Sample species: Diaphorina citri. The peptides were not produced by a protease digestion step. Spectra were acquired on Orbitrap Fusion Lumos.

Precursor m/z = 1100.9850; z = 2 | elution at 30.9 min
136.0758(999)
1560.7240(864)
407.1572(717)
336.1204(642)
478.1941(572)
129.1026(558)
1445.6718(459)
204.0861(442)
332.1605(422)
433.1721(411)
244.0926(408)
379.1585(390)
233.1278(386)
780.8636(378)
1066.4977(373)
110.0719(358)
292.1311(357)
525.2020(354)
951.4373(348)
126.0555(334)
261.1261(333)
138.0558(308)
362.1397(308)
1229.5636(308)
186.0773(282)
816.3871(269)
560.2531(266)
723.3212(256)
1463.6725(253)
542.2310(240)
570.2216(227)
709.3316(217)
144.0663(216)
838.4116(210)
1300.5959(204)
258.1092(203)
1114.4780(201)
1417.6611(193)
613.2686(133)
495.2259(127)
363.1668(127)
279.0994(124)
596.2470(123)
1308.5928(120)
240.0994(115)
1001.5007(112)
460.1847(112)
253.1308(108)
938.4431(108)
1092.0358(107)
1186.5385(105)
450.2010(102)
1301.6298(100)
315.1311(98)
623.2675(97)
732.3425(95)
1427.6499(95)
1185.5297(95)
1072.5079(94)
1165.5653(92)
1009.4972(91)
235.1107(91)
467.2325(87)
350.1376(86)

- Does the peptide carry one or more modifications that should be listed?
  No, none.

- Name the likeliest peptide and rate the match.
  YDGAYAPYAYGASKYYGSHP
Probability correct: 99%

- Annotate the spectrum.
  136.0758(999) [immonium Y]
1560.7240(864) [y14]
407.1572(717) [b4]
336.1204(642) [b3]
478.1941(572) [?]
129.1026(558) [?]
1445.6718(459) [y13-H2O]
204.0861(442) [?]
332.1605(422) [internal YAP]
433.1721(411) [?]
244.0926(408) [internal DGA]
379.1585(390) [?]
233.1278(386) [internal PY-CO]
780.8636(378) [y14++]
1066.4977(373) [y10]
110.0719(358) [immonium H]
292.1311(357) [internal GAY]
525.2020(354) [?]
951.4373(348) [?]
126.0555(334) [?]
261.1261(333) [internal PY]
138.0558(308) [?]
362.1397(308) [?]
1229.5636(308) [y11]
186.0773(282) [?]
816.3871(269) [y15++]
560.2531(266) [y5]
723.3212(256) [y6]
1463.6725(253) [y13]
542.2310(240) [y5-H2O]
570.2216(227) [b5]
709.3316(217) [?]
144.0663(216) [?]
838.4116(210) [?]
1300.5959(204) [y12]
258.1092(203) [?]
1114.4780(201) [?]
1417.6611(193) [?]
613.2686(133) [?]
495.2259(127) [internal YAPY]
363.1668(127) [internal GAYA]
279.0994(124) [b2]
596.2470(123) [?]
1308.5928(120) [?]
240.0994(115) [?]
1001.5007(112) [?]
460.1847(112) [?]
253.1308(108) [y2]
938.4431(108) [y8]
1092.0358(107) [?]
1186.5385(105) [?]
450.2010(102) [?]
1301.6298(100) [?]
315.1311(98) [?]
623.2675(97) [?]
732.3425(95) [y13++]
1427.6499(95) [?]
1185.5297(95) [?]
1072.5079(94) [?]
1165.5653(92) [?]
1009.4972(91) [y9]
235.1107(91) [internal AY]
467.2325(87) [?]
350.1376(86) [?]

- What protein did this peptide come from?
  Cuticle protein 12.5-like isoform X1 (LOC103514025, A0A1S3D9B9), residues 178 to 197.